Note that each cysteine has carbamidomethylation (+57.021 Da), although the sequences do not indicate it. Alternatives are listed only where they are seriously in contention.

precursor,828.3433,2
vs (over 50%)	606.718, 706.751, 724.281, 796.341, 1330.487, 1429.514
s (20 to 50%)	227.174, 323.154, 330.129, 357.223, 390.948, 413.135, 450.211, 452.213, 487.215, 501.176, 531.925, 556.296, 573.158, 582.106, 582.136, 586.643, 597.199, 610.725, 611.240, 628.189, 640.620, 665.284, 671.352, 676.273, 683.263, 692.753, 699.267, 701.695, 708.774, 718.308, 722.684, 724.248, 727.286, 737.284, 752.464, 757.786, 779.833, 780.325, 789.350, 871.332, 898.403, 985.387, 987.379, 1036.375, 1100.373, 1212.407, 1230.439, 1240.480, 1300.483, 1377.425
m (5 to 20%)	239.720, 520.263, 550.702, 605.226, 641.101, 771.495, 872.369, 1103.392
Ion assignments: y(3) +QM(+15.99)R = 450.211, y(5) +NC = 724.281, y(6) +M(+15.99) = 871.332, y(8) +DN = 1100.373, y(8)^2+ = 550.702, y(10) +AE = 1300.483, y(11) +E = 1429.514, b(2) +LI = 227.174, b(5) +EAE = 556.296, y(9)-NH3 = 1212.407, y(9)-NH3^2+ = 606.718, y(11)-NH3^2+ = 706.751, precursor-CH4SO^2+ = 796.341, internal EAE = 330.129
Putative peptide: LIEAEDNM(+15.99)NCQM(+15.99)R, probability 0.99
Formula: C63H106N20O26S3; Calculated monoisotopic mass: 1654.6749 Da; Precursor error: -1.7 ppm; Protein's organism: Schizosaccharomyces pombe

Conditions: The sample analysed here came from Schizosaccharomyces pombe 927. Experimental condition: material: mitochondria; extract: anti-cMyc immunoprecipitate. Cleavage enzyme: trypsin. Instrument used: timsTOF Pro.